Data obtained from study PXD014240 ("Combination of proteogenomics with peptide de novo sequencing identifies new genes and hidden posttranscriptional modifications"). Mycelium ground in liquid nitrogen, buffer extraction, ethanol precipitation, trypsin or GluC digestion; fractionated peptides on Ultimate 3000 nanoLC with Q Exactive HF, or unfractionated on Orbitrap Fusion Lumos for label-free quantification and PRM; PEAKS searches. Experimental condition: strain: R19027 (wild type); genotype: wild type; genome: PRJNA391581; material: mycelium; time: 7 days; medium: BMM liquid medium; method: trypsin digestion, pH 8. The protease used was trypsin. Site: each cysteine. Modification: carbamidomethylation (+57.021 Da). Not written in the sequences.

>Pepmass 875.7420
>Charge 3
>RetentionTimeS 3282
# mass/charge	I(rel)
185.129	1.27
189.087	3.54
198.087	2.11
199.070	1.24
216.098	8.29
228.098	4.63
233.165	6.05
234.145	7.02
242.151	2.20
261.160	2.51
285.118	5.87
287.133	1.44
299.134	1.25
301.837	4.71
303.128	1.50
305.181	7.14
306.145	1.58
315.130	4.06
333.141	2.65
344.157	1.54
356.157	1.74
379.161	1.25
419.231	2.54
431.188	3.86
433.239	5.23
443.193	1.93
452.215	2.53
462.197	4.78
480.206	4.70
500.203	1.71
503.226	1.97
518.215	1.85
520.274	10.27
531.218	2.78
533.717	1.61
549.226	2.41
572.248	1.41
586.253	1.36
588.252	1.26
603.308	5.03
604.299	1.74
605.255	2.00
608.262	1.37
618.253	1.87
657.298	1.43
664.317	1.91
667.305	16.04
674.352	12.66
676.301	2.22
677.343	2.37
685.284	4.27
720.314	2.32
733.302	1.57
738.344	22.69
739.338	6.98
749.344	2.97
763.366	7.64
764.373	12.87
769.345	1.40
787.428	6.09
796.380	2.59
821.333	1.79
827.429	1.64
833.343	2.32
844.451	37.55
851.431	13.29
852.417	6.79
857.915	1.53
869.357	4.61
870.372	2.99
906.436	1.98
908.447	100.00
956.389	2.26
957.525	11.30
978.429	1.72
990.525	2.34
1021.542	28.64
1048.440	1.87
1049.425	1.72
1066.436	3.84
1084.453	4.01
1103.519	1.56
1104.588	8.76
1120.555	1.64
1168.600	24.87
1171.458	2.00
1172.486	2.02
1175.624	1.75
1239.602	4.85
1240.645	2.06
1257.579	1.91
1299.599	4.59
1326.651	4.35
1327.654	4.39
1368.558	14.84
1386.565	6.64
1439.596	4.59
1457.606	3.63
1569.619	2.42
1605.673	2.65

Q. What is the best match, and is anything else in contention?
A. TSGSFSSSQSQSQSAFIGLAM(ox)SQASK, almost certain, 99%

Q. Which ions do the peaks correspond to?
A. 185.129 -> internal LA | 189.087 -> b_2 | 198.087 -> internal SQ-H2O | 216.098 -> internal SQ | 228.098 -> b_3-H2O | 233.165 -> internal FI-CO | 234.145 -> y_2 | 242.151 -> internal GLA | 261.160 -> internal FI | 285.118 -> internal SSQ-H2O | 287.133 -> internal QSA | 303.128 -> internal SSQ | 305.181 -> y_3 | 306.145 -> internal SAF | 315.130 -> b_4-H2O | 333.141 -> b_4 | 344.157 -> internal QSQ | 379.161 -> internal SGSF | 419.231 -> internal SAFI | 431.188 -> internal SQSQ | 433.239 -> y_4 | 452.215 -> a_5 | 462.197 -> b_5-H2O | 480.206 -> b_5 | 520.274 -> y_5 | 549.226 -> b_6-H2O | 603.308 -> y_6-CH4SO | 667.305 -> y_6 | 738.344 -> y_7 | 787.428 -> y_8-CH4SO | 844.451 -> y_9-CH4SO | 851.431 -> y_8 | 869.357 -> b_9 | 908.447 -> y_9 | 956.389 -> b_10 | 1021.542 -> y_10 | 1066.436 -> b_11-H2O | 1084.453 -> b_11 | 1168.600 -> y_11 | 1326.651 -> y_13 | 1327.654 -> y_13 isotope | 1368.558 -> b_14-H2O | 1386.565 -> b_14 | 1439.596 -> b_15-H2O | 1457.606 -> b_15